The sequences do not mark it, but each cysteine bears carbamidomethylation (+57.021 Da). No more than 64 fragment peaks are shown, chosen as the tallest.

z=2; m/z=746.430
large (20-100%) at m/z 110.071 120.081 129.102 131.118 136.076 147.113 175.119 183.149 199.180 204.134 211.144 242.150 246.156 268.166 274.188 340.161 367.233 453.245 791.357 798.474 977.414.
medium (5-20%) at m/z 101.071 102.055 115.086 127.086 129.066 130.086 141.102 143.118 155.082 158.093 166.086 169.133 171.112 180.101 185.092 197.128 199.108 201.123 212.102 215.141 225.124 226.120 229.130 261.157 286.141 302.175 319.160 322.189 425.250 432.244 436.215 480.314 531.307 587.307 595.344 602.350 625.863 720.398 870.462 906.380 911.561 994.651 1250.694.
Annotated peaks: 147.11 -> y1, 204.13 -> y2, 319.16 -> y3, 432.24 -> y4, 531.31 -> y5, 602.35 -> y6, 798.47 -> y8, 911.56 -> y9, 1250.69 -> y13, 625.86 -> y13 2+, 242.15 -> b2, 453.25 -> b5, 129.10 -> y1-H2O, 130.09 -> y1-NH3, 225.12 -> b2-NH3, 436.22 -> b5-NH3, 425.25 -> a5, 212.10 -> int. PGG, 268.17 -> int. PVA, 286.14 -> int. IDG, 340.16 -> int. QPGG, 367.23 -> int. PVAV, 595.34 -> int. PVAVID, 101.07 -> imm Q
Putative peptide: IQPGGQIPVAVIDGK (99%)
Mods: none
Elemental formula: C67H114N18O20
Theoretical neutral mass: 1490.8457 Da
Explained intensity: 47%
Bond coverage: 10 of 14
Protein match: Glutathione S-transferase (PTTT1_LOCUS6685, A0A8J9X3F9)
Position in protein: 227-241
Precursor neutral mass: 1490.845 Da

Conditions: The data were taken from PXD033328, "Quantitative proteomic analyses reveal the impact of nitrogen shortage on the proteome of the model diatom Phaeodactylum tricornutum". Species: Phaeodactylum tricornutum. Conditions of this sample: strain: Pt1 CCMP2561; material: cells; time: 7 days. The sample was digested using trypsin. Instrument: Q Exactive HF; fragmentation: HCD.